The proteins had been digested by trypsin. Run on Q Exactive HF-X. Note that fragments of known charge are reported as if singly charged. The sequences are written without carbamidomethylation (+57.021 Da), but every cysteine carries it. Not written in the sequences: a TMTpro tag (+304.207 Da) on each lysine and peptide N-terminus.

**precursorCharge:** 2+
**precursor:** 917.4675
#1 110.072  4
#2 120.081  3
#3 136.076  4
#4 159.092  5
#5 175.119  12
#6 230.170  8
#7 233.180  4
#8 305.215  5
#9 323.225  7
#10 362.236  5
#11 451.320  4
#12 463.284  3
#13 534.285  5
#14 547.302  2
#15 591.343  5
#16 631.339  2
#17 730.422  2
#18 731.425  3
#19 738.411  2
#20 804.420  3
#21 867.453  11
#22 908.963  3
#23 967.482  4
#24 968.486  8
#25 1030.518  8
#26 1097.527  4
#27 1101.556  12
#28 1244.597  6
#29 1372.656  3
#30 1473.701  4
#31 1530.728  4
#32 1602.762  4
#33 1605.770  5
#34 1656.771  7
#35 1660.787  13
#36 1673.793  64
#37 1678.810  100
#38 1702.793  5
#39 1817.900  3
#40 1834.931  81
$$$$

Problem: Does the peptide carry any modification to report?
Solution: No, none to report.

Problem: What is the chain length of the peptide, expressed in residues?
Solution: 12 residues.

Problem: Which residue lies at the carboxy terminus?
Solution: Arginine, symbol R.

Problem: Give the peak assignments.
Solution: 120.08 = imm F; 136.08 = imm Y; 159.09 = imm W; 175.12 = y1; 305.22 = cleaved tag; 362.24 = b1; 463.28 = b2; 547.30 = y4; 591.34 = b3; 738.41 = b4; 804.42 = y6; 867.45 = b5; 908.96 = p-NH3 2+; 967.48 = y7; 1030.52 = b6; 1101.56 = b7

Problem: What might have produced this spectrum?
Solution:
#1 GTQFEYAWCLVR (confident)

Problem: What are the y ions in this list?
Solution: y1, y4, y6 and y7.

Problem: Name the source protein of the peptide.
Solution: Mitochondrial fission 1 protein (FIS1, A0A9F2R4C5), residues 33 to 44.

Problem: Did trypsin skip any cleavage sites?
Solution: No missed cleavages.